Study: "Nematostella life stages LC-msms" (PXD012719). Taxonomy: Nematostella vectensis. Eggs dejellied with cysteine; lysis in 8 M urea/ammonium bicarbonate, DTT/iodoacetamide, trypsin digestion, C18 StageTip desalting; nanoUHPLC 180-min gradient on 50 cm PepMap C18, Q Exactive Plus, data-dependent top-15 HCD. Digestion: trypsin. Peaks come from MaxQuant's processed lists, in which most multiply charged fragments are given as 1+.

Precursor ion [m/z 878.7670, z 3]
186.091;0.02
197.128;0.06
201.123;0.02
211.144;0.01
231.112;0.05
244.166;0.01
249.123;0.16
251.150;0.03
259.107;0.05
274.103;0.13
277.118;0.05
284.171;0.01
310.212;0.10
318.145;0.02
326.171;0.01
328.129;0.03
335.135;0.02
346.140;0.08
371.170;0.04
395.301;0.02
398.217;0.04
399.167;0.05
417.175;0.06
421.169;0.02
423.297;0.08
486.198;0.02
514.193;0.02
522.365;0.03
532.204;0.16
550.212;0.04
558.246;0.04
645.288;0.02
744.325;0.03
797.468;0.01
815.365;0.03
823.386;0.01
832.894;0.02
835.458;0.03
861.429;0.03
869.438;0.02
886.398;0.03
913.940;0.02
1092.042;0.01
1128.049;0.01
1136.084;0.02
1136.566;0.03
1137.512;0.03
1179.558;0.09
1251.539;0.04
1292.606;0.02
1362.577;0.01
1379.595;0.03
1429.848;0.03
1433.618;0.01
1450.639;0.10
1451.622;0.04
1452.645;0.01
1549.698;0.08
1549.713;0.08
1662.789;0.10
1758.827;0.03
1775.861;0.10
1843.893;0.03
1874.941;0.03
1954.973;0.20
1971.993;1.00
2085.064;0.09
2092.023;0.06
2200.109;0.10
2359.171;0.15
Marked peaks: {"internal PV": 197.128, "internal IP": 211.144, "a2": 249.123, "b2-18": 259.107, "internal SAD": 274.103, "b2": 277.118, "y2": 284.171, "internal IPV": 310.212, "internal DIP": 326.171, "b3-18": 346.140, "internal AQNG": 371.170, "y3": 398.217, "b4-18": 417.175, "internal FSAD": 421.169, "internal IPVL": 423.297, "internal PVLIV": 522.365, "b5-18": 532.204, "b5": 550.212, "y4": 558.246, "b6-18": 645.288, "y5": 744.325, "y6": 815.365, "y14-17(2+)": 823.386, "y7": 886.398, "y19-17(2+)": 1092.042, "y20(2+)": 1136.084, "y9": 1137.512, "y10": 1251.539, "y11-17": 1362.577, "y11": 1379.595, "y12-17": 1433.618, "y12": 1450.639, "y13": 1549.713, "y14": 1662.789, "y15-17": 1758.827, "y15": 1775.861, "y16": 1874.941, "y17-17": 1954.973, "y17": 1971.993, "y18": 2085.064, "y19": 2200.109}
Shortlist:
  EFSADIPVLIVAQNGH[Carbamidomethyl]AAWC[Carbamidomethyl]NHK | 75%
  something unlisted | 25%
Precursor neutral mass: 2633.279 Da